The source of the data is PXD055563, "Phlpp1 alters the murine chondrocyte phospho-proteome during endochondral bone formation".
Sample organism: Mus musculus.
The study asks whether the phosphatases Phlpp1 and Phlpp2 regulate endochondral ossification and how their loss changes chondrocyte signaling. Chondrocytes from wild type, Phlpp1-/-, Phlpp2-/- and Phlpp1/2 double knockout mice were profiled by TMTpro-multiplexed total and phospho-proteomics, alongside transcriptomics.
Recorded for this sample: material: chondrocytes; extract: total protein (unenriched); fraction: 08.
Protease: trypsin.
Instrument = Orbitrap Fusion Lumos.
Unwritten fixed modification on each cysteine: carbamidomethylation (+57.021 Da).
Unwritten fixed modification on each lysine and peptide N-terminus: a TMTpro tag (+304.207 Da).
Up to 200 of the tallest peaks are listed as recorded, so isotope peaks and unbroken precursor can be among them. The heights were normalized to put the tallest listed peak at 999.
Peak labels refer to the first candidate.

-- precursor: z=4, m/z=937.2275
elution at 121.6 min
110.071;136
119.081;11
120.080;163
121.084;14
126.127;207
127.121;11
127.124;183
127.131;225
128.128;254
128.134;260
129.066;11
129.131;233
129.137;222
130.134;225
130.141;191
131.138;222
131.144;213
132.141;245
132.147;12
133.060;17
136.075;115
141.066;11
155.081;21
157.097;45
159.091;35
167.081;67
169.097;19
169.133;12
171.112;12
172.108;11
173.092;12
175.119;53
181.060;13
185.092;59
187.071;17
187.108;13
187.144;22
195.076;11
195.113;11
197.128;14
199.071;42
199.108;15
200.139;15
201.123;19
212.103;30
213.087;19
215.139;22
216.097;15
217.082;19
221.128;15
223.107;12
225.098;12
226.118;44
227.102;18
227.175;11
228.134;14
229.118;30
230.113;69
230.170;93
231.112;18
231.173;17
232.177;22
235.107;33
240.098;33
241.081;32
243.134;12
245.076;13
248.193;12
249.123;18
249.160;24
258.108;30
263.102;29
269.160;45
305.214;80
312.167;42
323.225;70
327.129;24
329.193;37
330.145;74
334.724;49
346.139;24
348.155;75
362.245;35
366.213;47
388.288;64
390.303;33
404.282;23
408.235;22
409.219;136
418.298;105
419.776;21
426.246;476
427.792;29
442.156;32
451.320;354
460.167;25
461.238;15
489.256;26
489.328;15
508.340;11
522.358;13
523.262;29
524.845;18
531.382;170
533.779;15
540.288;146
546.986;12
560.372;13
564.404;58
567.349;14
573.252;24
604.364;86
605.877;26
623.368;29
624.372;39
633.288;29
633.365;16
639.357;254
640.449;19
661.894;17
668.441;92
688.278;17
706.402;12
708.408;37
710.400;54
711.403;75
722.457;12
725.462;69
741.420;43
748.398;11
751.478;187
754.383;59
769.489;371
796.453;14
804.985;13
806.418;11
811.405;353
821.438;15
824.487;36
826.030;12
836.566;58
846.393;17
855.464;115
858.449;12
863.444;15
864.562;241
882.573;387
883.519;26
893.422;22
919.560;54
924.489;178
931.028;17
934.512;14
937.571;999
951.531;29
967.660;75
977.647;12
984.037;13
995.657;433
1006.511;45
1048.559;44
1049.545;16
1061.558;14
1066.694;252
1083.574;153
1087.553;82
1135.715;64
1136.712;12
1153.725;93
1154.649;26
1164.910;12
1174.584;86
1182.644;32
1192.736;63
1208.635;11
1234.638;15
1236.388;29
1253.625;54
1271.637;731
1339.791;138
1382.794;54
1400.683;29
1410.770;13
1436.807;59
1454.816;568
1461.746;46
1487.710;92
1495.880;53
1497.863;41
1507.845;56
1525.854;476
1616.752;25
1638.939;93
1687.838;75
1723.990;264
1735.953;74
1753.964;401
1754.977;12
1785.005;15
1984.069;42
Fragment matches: y1 = 175.119, y3 = 329.193, y4 = 426.246, y5 = 540.288, y6 = 639.357, y7 = 754.383, y8 = 811.405, y9 = 924.489, y10 = 1087.553, y11 = 1174.584, y12 = 1271.637, y13 = 1400.683, y14 = 1487.710, y15 = 1616.752, b1 = 418.298, b2 = 531.382, b3 = 668.441, b3(2+) = 334.724, b4 = 769.489, b5 = 882.573, b6 = 995.657, b7 = 1066.694, b8 = 1153.725, b9(2+) = 605.877, b10 = 1339.791, b11 = 1454.816, b12 = 1525.854, b13 = 1638.939, b14 = 1753.964, y3-NH3 = 312.167, y4-H2O = 408.235, y4-NH3 = 409.219, y5-NH3 = 523.262, y12-H2O = 1253.625, b4-H2O = 751.478, b5-H2O = 864.562, b6-H2O = 977.647, b6-H2O(2+) = 489.328, b7-H2O(2+) = 524.845, b8-H2O = 1135.715, b9-H2O = 1192.736, b11-H2O = 1436.807, b12-H2O = 1507.845, b14-H2O = 1735.953, b16-H2O = 1984.069, a1 = 390.303, a3 = 640.449, a6 = 967.660, a12 = 1497.863, int(PG) = 155.081, int(PS-CO) = 157.097, int(PS-H2O) = 167.081, int(IG) = 171.112, int(PS) = 185.092, int(GE) = 187.071, int(TL-CO) = 187.144, int(PP) = 195.113, int(TL-H2O) = 197.128, int(ES-H2O) = 199.071, int(EP-CO) = 199.108, int(LD-CO) = 201.123, int(NP) = 212.103, int(TL) = 215.139, int(ASG) = 216.097, int(ES) = 217.082, int(FT-CO) = 221.128, int(EP) = 227.102, int(LL) = 227.175, int(LD) = 229.118, int(TQ) = 230.113, int(FT-H2O) = 231.112, int(DF-CO) = 235.107, int(QE-H2O) = 240.098, int(ED) = 245.076, int(FT) = 249.123, int(QE) = 258.108, int(DF) = 263.102, int(PSY-H2O) = 330.145, int(PSY) = 348.155, int(PSYI) = 461.238, int(PSYIGD) = 633.288, imm(H) = 110.071, imm(F) = 120.080, imm(Y) = 136.075, whole tag = 305.214, reporter ion = 126.127, reporter ion = 127.121, reporter ion = 127.124, reporter ion = 127.131, reporter ion = 128.128, reporter ion = 128.134, reporter ion = 129.131, reporter ion = 129.137, reporter ion = 130.134, reporter ion = 130.141, reporter ion = 131.138, reporter ion = 131.144, reporter ion = 132.141, reporter ion = 132.147, imm(F) M+1 = 121.084, b8-H2O M+1 = 1136.712, b14 M+1 = 1754.977
Hits:
1. ILHTLLASGEDALDFTQESEPSYIGDVNPPGR - 0.99
Mods: only the fixed ones | Molecular formula: C159[13C]7H258N40[15N]2O56 | Calculated monoisotopic mass: 3744.8807 Da | Precursor error: +0.0 ppm | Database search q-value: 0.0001 | Taxon: Mus musculus | Measured neutral mass: 3744.881 Da | Residues the ladder does not order: F15-Q17, P30-G31